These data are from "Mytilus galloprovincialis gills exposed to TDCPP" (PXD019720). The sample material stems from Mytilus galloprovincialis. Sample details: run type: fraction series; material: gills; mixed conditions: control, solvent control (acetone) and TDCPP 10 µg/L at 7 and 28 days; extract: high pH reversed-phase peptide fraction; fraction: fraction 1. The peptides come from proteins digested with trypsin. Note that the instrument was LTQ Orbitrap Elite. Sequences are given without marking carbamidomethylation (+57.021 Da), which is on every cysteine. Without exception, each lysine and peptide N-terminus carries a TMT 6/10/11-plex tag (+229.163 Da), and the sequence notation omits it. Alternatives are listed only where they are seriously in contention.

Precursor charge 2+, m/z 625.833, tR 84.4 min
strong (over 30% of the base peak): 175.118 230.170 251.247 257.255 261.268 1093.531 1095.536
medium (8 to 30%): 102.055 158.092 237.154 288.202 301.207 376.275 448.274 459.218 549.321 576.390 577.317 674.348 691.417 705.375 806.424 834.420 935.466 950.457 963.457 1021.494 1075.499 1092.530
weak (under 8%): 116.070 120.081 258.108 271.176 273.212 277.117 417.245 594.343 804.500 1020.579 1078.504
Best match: AFEQEELR
How sure: very high
Intensity explained: 42%
Neutral mass: 1249.651 Da
Assigned peaks: 175.118 -> y(1); 230.170 -> tag ion; 577.317 -> b(3); 834.420 -> b(5); 288.202 -> y(2); 963.457 -> b(6); 705.375 -> b(4); 950.457 -> y(7); 448.274 -> b(2); 674.348 -> y(5); 301.207 -> b(1); 549.321 -> a(3); 102.055 -> immonium E; 935.466 -> a(6); 806.424 -> a(5); 158.092 -> y(1)-NH3; 273.212 -> a(1); 120.081 -> immonium F; 417.245 -> y(3); 271.176 -> y(2)-NH3